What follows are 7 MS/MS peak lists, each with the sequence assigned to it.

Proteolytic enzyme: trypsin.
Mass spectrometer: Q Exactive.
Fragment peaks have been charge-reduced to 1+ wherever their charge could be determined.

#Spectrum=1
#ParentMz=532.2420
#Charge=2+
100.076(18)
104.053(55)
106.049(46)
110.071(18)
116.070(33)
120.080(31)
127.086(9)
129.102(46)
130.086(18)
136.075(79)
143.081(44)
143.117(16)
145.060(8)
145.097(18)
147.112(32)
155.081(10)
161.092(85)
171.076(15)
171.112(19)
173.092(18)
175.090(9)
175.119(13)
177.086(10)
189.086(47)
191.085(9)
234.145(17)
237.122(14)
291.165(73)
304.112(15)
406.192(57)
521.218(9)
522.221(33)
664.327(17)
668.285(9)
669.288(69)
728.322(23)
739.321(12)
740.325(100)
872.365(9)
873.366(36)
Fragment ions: 147.112 [y1]; 728.322 [y6]; 173.092 [b2]; 129.102 [y1-18]; 130.086 [y1-17]; 664.327 [y6-64]; 873.366 [y7-18]; 155.081 [b2-18]; 145.097 [a2]; 104.053 [imm. M]; 120.080 [imm. F]; 136.075 [imm. Y]
Best hit: ATYSM[Oxidation]EFAK
Estimated confidence: probable
Not ruled out: none in contention

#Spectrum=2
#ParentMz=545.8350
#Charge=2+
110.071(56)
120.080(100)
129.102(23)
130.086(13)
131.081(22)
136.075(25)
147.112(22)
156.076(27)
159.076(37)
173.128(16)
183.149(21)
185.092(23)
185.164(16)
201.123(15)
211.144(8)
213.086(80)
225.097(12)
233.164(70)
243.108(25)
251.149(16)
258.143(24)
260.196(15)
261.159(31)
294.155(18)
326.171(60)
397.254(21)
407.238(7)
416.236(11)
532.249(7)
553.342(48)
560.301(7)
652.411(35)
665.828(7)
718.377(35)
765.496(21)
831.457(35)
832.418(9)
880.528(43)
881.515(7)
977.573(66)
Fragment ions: 147.112 [y1]; 260.196 [y2]; 397.254 [y3]; 553.342 [y5]; 652.411 [y6]; 765.496 [y7]; 880.528 [y8]; 977.573 [y9]; 211.144 [b2]; 326.171 [b3]; 416.236 [b8^2+]; 129.102 [y1-18]; 130.086 [y1-17]; 407.238 [b8-18^2+]; 183.149 [a2]; 185.092 [internal PD-28]; 213.086 [internal PD]; 251.149 [internal HL]; 294.155 [internal GVH]; 110.071 [imm. H]
Best hit: LPDIVGVHLK
Estimated confidence: secure
Not ruled out: none in contention

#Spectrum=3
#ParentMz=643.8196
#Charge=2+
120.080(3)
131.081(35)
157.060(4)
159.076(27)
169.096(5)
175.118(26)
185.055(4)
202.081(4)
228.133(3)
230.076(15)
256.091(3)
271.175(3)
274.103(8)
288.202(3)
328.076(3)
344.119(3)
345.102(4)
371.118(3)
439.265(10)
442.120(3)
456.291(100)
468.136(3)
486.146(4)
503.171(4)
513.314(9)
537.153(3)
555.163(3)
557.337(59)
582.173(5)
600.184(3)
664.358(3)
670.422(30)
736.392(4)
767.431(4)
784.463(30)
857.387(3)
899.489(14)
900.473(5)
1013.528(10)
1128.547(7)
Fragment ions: 175.118 [y1]; 288.202 [y2]; 456.291 [y4]; 557.337 [y5]; 670.422 [y6]; 784.463 [y7]; 899.489 [y8]; 1013.528 [y9]; 159.076 [b2]; 274.103 [b3]; 503.171 [b5]; 271.175 [y2-17]; 439.265 [y4-17]; 767.431 [y7-17]; 256.091 [b3-18]; 371.118 [b4-17]; 486.146 [b5-17]; 600.184 [b6-17]; 131.081 [a2]; 169.096 [internal PA]; 202.081 [internal DN-28]; 228.133 [internal NL]; 230.076 [internal DN]; 344.119 [internal NDN]; 345.102 [internal DND]
Best hit: SADNDNLTPALR
Estimated confidence: secure
Not ruled out: none in contention

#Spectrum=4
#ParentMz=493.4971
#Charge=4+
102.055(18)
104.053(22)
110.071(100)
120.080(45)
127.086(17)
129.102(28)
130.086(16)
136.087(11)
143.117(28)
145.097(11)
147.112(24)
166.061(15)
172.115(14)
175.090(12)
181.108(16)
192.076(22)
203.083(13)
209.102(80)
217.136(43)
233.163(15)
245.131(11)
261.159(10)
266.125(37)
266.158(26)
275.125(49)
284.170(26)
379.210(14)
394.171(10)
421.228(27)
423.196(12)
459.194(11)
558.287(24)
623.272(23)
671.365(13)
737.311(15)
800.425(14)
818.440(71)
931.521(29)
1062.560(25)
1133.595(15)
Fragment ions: 147.112 [y1]; 284.170 [y2]; 421.228 [y3]; 558.287 [y4]; 671.365 [y5]; 818.440 [y6]; 931.521 [y7]; 1062.560 [y8]; 1133.595 [y9]; 209.102 [b2]; 266.125 [b3]; 379.210 [b4]; 623.272 [b6]; 737.311 [b7]; 129.102 [y1-18]; 130.086 [y1-17]; 266.158 [y2-18]; 181.108 [a2]; 175.090 [internal AM-28]; 203.083 [internal AM]; 217.136 [internal MI-28]; 233.163 [internal IF-28]; 245.131 [internal MI]; 261.159 [internal IF]; 275.125 [internal HH]; 423.196 [internal HGID]; 102.055 [imm. E]; 104.053 [imm. M]; 110.071 [imm. H]; 120.080 [imm. F]
Best hit: AHGIDENTAMIFLHHHK
Estimated confidence: secure
Not ruled out: none in contention

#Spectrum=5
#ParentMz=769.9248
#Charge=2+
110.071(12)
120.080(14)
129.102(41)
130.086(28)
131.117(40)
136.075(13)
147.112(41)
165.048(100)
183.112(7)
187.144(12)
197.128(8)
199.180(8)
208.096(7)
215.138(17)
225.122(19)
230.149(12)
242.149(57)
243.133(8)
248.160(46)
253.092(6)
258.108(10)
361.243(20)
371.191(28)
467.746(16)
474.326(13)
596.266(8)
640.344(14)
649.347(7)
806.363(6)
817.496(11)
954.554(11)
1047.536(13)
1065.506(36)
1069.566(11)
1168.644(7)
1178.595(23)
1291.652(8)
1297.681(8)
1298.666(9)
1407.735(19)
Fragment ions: 147.112 [y1]; 248.160 [y2]; 361.243 [y3]; 474.326 [y4]; 817.496 [y7]; 954.554 [y8]; 1069.566 [y9]; 1168.644 [y10]; 1297.681 [y11]; 649.347 [y11^2+]; 242.149 [b2]; 371.191 [b3]; 1065.506 [b9]; 1178.595 [b10]; 1291.652 [b11]; 129.102 [y1-18]; 130.086 [y1-17]; 230.149 [y2-18]; 640.344 [y11-18^2+]; 1407.735 [y12-18]; 225.122 [b2-17]; 806.363 [b7-17]; 187.144 [internal TI-28]; 197.128 [internal TI-18]; 215.138 [internal TI]; 243.133 [internal IE]; 253.092 [internal DH]; 258.108 [internal QE]; 110.071 [imm. H]
Best hit: LQEVDHTIELLTK
Estimated confidence: secure
Not ruled out: none in contention
Protein: Large ribosomal subunit protein mL60 (DASC09_055050, A0AAV5QUI0)

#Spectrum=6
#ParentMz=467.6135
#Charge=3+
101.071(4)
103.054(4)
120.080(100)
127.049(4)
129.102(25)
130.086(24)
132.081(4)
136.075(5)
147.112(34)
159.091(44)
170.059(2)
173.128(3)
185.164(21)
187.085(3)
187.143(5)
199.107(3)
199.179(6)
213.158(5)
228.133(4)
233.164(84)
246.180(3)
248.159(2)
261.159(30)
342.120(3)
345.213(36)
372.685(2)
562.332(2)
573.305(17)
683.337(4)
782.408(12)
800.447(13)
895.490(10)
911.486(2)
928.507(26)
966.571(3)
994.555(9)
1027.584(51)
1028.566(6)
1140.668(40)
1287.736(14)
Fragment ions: 147.112 [y1]; 246.180 [y2]; 1027.584 [y9]; 1140.668 [y10]; 1287.736 [y11]; 261.159 [b2]; 129.102 [y1-18]; 130.086 [y1-17]; 911.486 [y8-17]; 233.164 [a2]; 185.164 [internal IV-28]; 213.158 [internal IV]; 228.133 [internal VQ]; 101.071 [imm. Q]; 120.080 [imm. F]
Best hit: LFIVQARPETVK
Estimated confidence: secure
Not ruled out: none in contention

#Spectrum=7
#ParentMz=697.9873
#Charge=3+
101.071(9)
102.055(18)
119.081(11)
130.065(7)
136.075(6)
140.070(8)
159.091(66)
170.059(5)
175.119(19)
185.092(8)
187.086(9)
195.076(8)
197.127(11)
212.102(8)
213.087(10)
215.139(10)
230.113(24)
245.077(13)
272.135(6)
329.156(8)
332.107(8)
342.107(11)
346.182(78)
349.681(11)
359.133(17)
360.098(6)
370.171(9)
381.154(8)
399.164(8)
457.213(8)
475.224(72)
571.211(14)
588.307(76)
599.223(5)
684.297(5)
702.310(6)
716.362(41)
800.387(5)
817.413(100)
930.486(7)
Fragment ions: 175.119 [y1]; 346.182 [y3]; 475.224 [y4]; 588.307 [y5]; 716.362 [y6]; 817.413 [y7]; 930.486 [y8]; 702.310 [b6]; 272.135 [y2-17]; 329.156 [y3-17]; 457.213 [y4-18]; 349.681 [y6-18^2+]; 800.387 [y7-17]; 213.087 [b2-18]; 399.164 [b3-18]; 571.211 [b5-18]; 684.297 [b6-18]; 102.055 [a1]; 197.127 [internal LT-18]; 212.102 [internal TQ-18]; 215.139 [internal LT]; 230.113 [internal TQ]; 245.077 [internal DE]; 332.107 [internal TDD]; 359.133 [internal WGD]; 101.071 [imm. Q]; 159.091 [imm. W]
Best hit: ETWGDLTDDEITQLEGNR
Estimated confidence: probable
Not ruled out: none in contention